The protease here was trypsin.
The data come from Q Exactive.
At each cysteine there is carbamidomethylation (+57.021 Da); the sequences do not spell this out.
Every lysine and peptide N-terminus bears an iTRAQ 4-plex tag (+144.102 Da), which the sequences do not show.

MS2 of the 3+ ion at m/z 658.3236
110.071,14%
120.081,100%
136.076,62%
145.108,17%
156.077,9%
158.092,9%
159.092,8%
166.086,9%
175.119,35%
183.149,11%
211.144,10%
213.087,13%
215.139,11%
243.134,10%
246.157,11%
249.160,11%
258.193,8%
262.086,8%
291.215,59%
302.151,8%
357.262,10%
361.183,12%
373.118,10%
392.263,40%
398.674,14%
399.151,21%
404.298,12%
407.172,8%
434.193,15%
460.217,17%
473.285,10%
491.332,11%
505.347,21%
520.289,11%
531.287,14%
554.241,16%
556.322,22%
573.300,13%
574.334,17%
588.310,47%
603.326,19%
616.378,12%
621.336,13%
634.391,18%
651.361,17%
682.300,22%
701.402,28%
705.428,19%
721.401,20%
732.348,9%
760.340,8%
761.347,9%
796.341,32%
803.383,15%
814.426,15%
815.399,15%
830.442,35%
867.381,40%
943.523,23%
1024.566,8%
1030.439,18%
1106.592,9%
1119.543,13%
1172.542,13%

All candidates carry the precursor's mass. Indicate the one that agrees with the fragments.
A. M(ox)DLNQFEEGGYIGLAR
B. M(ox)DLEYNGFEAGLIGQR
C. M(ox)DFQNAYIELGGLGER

C - M(ox)DFQNAYIELGGLGER. In terms of matched b and y ions, the counts are 3 for A, 3 for B and 14 for C.

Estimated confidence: secure
Annotated peaks: immonium F at 120.081, immonium Y at 136.076, y6 at 588.310, b6 at 867.381, y8 at 830.442, y1 at 175.119, b5 at 796.341, y7 at 701.402, y9 at 943.523, b4 at 682.300, b7 at 1030.439, tag ion at 145.108, b3 at 554.241, b6-64 at 803.383, y5 at 531.287, y3 at 361.183, internal-IE-28 at 215.139, internal-IE at 243.134, y1-17 at 158.092, b5-64 at 732.348, y10 at 1106.592, b2 at 407.172